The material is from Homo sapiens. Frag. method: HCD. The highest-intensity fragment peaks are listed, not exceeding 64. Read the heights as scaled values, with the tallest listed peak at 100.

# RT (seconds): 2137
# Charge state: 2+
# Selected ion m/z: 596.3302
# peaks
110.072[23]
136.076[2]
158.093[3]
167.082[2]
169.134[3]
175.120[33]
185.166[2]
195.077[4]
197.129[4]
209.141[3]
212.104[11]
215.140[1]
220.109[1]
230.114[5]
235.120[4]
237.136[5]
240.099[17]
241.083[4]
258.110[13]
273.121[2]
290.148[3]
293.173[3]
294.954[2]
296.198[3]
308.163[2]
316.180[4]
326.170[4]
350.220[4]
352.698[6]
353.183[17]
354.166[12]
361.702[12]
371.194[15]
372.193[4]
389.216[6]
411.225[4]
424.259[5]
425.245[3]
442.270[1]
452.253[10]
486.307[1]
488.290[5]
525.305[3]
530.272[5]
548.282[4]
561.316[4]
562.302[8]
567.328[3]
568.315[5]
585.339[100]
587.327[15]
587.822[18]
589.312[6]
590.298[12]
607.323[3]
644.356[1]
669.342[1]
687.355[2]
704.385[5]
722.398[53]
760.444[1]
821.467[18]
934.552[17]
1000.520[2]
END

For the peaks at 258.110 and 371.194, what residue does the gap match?
Difference 113.084, in line with leucine or isoleucine (L/I) (residue mass 113.084).

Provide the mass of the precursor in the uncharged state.
Neutral mass: 1190.646 Da; formula: (m/z − 1.00728) × 2.

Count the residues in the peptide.
Residues: 10.

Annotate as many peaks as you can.
110.072: H immonium, 158.093: y1-NH3+, 169.134: int. PV-CO, 175.120: y1+, 197.129: int. PV, 209.141: int. VH-CO, 230.114: a2+, 235.120: int. HP, 237.136: int. VH, 240.099: b2-H2O+, 241.083: b2-NH3+, 258.110: b2+, 273.121: y2-NH3+, 290.148: y2+, 293.173: y5++, 296.198: int. PVV, 350.220: int. LVH, 352.698: y6-H2O++, 353.183: b3-H2O+, 354.166: b3-NH3+, 361.702: y6++, 371.194: b3+, 372.193: y3-NH3+, 389.216: y3+, 411.225: int. PVVD, 452.253: b4-H2O+, 488.290: y4+, 567.328: y5-H2O+, 568.315: y5-NH3+, 585.339: y5+, 587.327: p-H2O++, 587.822: p-NH3++, 589.312: b5-H2O+, 590.298: b5-NH3+, 607.323: b5+, 687.355: b6-NH3+, 722.398: y6+, 821.467: y7+, 934.552: y8+, 1000.520: b9-NH3+

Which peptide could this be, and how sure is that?
QELVHPVVDR (0.99)

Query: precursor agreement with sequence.
Referenced to the computed m/z of 596.3277, the error is +4.3 ppm.

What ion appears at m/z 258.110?
m/z 258.110: b2+, the first 2 residues (QE), charge 1+.

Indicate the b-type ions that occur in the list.
b2, b3 and b5.

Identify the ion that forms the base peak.
At m/z 585.339 the ion is y5+, which denotes the last 5 residues (PVVDR), charge 1+.